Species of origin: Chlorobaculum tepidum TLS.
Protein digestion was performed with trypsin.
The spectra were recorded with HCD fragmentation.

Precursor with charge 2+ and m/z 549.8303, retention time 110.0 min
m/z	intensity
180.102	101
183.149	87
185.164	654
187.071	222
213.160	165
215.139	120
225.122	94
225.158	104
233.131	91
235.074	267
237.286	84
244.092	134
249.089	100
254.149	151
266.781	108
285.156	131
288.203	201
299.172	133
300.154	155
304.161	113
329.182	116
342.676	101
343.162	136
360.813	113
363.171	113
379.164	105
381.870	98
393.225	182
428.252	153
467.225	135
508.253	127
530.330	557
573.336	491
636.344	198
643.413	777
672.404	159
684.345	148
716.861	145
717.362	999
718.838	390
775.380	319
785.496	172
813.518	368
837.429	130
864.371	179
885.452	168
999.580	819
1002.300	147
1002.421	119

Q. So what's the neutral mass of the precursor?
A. 1097.646 Da [(m/z − 1.00728) × 2].

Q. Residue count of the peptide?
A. Length: 11 residues.

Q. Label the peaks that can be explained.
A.
530.330 → y5
643.413 → y6
813.518 → y8
999.580 → y10
343.162 → b4
244.092 → int. GEG
285.156 → int. GQV
299.172 → int. IGQ
300.154 → int. EGI

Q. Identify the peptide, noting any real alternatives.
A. VGEGIIGQVVK
Certainty: 99%